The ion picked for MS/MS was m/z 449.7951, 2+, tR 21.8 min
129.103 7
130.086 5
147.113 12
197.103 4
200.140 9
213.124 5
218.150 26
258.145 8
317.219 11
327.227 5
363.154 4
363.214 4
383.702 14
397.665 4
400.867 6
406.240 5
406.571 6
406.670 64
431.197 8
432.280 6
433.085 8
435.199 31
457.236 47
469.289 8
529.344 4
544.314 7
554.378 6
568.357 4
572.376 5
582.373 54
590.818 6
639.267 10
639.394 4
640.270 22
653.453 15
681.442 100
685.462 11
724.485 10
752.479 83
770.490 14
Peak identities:
mz,ion
147.113,y1
218.150,y2
317.219,y3
572.376,y6
685.462,y7
469.289,b5
582.373,b6
681.442,b7
752.479,b8
129.103,y1-H2O
130.086,y1-NH3
200.140,y2-H2O
197.103,b2-NH3
554.378,a6
724.485,a8
Best candidate: GRLAAIVAK
Certainty: 0.99
Mods: none | Mass error: -0.4 ppm | Matched intensity: 53% | Cleavages seen: 6 of 8 | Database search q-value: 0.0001 | Observed mass: 897.576 Da | Stretches of unproven order: G1-R2

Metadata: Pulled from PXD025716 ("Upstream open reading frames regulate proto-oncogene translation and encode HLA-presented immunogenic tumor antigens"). The sample under study is from Homo sapiens. Sample details: material: CD34-enriched hematopoietic progenitor cells from mobilized blood; clinical group: benign (no hematological malignancy); extract: HLA class I peptides (W6/32 immunoaffinity); method: nano-LC-MS/MS, Orbitrap Fusion Lumos, CID, positive. A protease was not used on the sample before the peptides were measured. Fragmented using CID.